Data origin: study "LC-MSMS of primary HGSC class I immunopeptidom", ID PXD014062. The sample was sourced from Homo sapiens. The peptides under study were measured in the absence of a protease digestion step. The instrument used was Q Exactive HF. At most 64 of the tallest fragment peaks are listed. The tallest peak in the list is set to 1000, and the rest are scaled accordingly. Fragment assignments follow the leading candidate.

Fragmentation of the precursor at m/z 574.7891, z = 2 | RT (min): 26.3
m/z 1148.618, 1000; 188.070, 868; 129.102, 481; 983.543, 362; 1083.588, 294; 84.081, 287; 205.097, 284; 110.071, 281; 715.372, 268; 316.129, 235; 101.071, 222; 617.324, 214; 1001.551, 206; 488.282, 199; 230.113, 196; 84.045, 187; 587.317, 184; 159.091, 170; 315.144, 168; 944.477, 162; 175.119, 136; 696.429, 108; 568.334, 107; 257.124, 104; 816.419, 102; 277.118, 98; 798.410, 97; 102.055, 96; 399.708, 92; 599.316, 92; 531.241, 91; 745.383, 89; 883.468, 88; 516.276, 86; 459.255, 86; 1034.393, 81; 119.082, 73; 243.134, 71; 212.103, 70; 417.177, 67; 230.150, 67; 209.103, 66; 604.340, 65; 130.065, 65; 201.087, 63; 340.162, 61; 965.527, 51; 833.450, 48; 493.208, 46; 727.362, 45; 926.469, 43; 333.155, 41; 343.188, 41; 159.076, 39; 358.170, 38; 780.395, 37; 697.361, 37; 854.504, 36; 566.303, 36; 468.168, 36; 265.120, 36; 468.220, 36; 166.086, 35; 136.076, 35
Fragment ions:
immonium K-NH3	84.081
y1+	205.097
b8+	715.372
y2-NH3+	316.129
immonium Q	101.071
a6+	488.282
TGA internal	230.113
immonium Q-NH3	84.045
b7+	587.317
immonium W	159.091
y2-H2O+	315.144
b10+	944.477
GAQ internal	257.124
b9+	816.419
b9-H2O+	798.410
b9-H2O++	399.708
b6+	516.276
b5+	459.255
TGA-H2O internal	212.103
y3-NH3+	417.177
b2+	230.150
QTQ-H2O internal	340.162
b10-H2O+	926.469
y2+	333.155
QTQ internal	358.170
b8-H2O+	697.361
Shortlist:
- KTTGAGAQTQW: 0.99
Modified residues: none
Calculated monoisotopic mass: 1147.5622 Da
Mass error: +1.3 ppm
Bonds covered: 7 of 10
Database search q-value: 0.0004
Organism: Homo sapiens